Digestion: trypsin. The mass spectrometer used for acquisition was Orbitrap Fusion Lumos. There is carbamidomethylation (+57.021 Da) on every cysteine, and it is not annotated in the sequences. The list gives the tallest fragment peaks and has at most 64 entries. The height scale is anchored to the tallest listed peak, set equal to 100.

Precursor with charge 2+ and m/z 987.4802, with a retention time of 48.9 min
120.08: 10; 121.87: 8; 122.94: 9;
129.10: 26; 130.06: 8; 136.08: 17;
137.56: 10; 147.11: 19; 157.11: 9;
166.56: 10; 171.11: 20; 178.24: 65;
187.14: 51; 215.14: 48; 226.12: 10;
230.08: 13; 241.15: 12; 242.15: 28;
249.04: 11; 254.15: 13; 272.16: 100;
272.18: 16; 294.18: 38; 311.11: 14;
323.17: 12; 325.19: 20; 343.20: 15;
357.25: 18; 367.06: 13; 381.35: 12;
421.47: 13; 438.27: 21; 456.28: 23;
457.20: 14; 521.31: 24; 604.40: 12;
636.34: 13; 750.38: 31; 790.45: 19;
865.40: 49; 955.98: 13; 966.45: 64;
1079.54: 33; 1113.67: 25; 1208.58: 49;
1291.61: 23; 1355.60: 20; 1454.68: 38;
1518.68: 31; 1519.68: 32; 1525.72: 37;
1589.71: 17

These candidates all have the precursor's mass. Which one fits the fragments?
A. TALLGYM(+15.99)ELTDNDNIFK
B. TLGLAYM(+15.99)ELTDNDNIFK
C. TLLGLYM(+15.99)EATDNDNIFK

B, TLGLAYM(+15.99)ELTDNDNIFK. Matching the b and y ions to the spectrum gives 12 for A, 15 for B and 9 for C.

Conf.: 99%
Ions assigned:
m/z 120.08: Imm-F
m/z 129.10: y1-H2O
m/z 136.08: Imm-Y
m/z 147.11: y1
m/z 171.11: int. LG
m/z 187.14: a2
m/z 215.14: b2
m/z 242.15: int. GLA
m/z 254.15: b3-H2O
m/z 272.16: b3
m/z 294.18: y2
m/z 311.11: int. YM(+15.99)
m/z 438.27: b5-H2O
m/z 456.28: b5
m/z 521.31: y4
m/z 636.34: y5
m/z 750.38: y6
m/z 865.40: y7
m/z 966.45: y8
m/z 1079.54: y9
m/z 1208.58: y10
m/z 1291.61: y11-CH4SO
m/z 1355.60: y11
m/z 1454.68: y12-CH4SO
m/z 1518.68: y12
m/z 1519.68: y12 iso1
m/z 1525.72: y13-CH4SO
m/z 1589.71: y13